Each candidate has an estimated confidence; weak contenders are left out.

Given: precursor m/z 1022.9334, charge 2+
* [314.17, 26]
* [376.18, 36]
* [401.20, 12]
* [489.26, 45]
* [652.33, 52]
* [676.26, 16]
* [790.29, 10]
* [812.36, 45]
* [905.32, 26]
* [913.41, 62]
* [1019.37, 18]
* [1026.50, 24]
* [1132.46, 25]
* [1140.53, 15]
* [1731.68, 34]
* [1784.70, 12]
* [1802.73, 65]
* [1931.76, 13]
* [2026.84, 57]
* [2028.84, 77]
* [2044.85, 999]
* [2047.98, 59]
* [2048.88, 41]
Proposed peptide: IEASC[+57.0215]DNDNITC[+57.0215]YLNDK (firm)
Chemical formula: C82H129N23O34S2
Calculated monoisotopic mass: 2043.8514 Da
Error: +0.4 ppm
Matched intensity: 87%
Cleavages seen: 13 of 16
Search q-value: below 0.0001
From protein: Uncharacterized protein (Amuc_2153, B2UPT3)
Location: 219-235
Taxon: Akkermansia muciniphila
Measured neutral mass: 2043.852 Da
Marked peaks: 2044.85 = precursor; 1802.73 = y15; 913.41 = y7; 652.33 = y5; 812.36 = y6; 489.26 = y4; 376.18 = y3; 1731.68 = y14; 905.32 = b8; 314.17 = b3; 1132.46 = b10; 1026.50 = y8; 1019.37 = b9; 676.26 = b6; 1140.53 = y9; 1931.76 = y16; 401.20 = b4; 1784.70 = y15-H2O; 790.29 = b7

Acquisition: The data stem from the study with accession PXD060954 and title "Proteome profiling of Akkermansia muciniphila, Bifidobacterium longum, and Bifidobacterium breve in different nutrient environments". Sample: Akkermansia muciniphila ATCC BAA-835. Experimental condition: strain: ATCC BAA-835; treatment: monoculture; medium: BHI base medium; material: cell pellet; time: 24 h. Enzyme used for proteolysis: trypsin. Data acquired on timsTOF Pro.